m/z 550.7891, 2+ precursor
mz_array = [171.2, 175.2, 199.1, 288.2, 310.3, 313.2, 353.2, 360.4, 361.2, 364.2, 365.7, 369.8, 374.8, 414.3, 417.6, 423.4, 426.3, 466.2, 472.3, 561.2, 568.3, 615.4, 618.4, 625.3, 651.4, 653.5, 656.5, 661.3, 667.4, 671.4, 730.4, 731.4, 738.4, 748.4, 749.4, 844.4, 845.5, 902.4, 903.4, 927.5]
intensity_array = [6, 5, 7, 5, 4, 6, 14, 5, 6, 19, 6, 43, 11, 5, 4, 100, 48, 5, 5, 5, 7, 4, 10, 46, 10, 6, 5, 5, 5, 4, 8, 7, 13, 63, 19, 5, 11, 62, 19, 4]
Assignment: VVGPPTPYDR - confident, 98%
Precursor error: -2.3 ppm
Protein: Transcriptional regulator, MarR family (Bd1451, Q6MN15)
Position in protein: 309-318
Organism: Bdellovibrio bacteriovorus
Fragment ions: 175.2 [y1], 651.4 [y5], 748.4 [y6], 374.8 [y6^2], 845.5 [y7], 423.4 [y7^2], 902.4 [y8], 199.1 [b2], 353.2 [b4], 730.4 [y6-18], 171.2 [a2], 749.4 [y6 isotope], 903.4 [y8 isotope]

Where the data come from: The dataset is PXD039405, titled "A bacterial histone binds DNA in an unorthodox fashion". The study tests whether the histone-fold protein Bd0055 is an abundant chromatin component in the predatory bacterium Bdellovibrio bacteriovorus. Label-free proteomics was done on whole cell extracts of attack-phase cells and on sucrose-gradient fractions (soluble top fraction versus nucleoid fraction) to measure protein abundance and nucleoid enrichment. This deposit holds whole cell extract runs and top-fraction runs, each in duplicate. Recorded for this sample: organism: Bdellovibrio bacteriovorus; material: cells; extract: sucrose gradient top fraction (soluble cytosolic proteins); method: LTQ Orbitrap Velos, CID, 120 min stepped gradient. Digestion: trypsin. Fragmented using CID. Expect fragment mass errors of up to 0.5 m/z.